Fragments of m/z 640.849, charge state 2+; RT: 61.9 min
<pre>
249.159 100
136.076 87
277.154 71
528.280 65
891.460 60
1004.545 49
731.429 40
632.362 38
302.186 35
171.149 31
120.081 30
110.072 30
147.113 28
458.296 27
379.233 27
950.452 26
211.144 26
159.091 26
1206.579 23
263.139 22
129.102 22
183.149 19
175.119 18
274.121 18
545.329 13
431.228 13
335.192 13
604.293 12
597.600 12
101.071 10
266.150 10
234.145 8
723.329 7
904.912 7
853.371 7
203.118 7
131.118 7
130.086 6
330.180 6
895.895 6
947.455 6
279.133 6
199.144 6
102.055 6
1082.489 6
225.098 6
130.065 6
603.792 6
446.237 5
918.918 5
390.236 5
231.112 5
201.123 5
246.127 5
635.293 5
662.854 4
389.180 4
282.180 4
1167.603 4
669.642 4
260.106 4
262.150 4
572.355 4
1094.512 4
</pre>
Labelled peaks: 147.113 y1 | 458.296 y4 | 545.329 y5 | 632.362 y6 | 731.429 y7 | 891.460 y8 | 446.237 y8++ | 1004.545 y9 | 1167.603 y10 | 277.154 b2 | 390.236 b3 | 129.102 y1-H2O | 130.086 y1-NH3 | 249.159 a2 | 246.127 int. LC(cam)-CO | 260.106 int. C(cam)V | 274.121 int. LC(cam) | 136.076 imm(Y)
Call: LYLC(cam)VSSPTIK (confidence 99%)
Modifications: carbamidomethylation on C4
Share of listed intensity explained: 49%
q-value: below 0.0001
Neutral mass: 1279.683 Da
Order not shown by the fragments: P8-I10

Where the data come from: The sample analysed here came from Mus musculus. The sample: material: brain lysate; extract: RNA pulldown eluate (biotin elution). The enzyme used for digestion was trypsin. Note that the instrument was Q Exactive HF.